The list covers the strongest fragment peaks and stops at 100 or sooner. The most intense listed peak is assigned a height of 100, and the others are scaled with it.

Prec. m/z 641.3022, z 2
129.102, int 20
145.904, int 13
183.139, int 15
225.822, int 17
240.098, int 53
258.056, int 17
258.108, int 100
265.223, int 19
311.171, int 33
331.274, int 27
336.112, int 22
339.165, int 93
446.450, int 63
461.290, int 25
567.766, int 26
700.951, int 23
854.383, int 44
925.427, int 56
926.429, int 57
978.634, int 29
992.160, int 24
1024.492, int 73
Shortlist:
* EQVATEEFSNK, probability 0.90
PTMs: none; Elemental formula: C54H84N14O22; Calculated mass: 1280.5885 Da; Mass error: +1.1 ppm; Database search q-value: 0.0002; Neutral mass: 1280.590 Da
Explained peaks: 258.108: b2 | 339.165: b3-H2O | 1024.492: y9 | 926.429: y8 M+1 | 925.427: y8 | 240.098: b2-H2O | 854.383: y7 | 567.766: y10-H2O²⁺ | 129.102: y1-H2O

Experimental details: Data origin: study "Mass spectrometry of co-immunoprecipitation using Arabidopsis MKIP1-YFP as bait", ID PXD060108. The sample was prepared from Arabidopsis thaliana. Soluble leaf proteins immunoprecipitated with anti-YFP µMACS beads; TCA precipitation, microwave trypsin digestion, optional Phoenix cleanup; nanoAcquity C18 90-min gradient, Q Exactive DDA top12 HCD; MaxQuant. Experimental condition: strain: Col-0; extract: anti-YFP co-immunoprecipitate. Digestion was done with trypsin. Instrument of acquisition: Q Exactive. Fragments with a clear isotope pattern were recalculated as singly charged ions.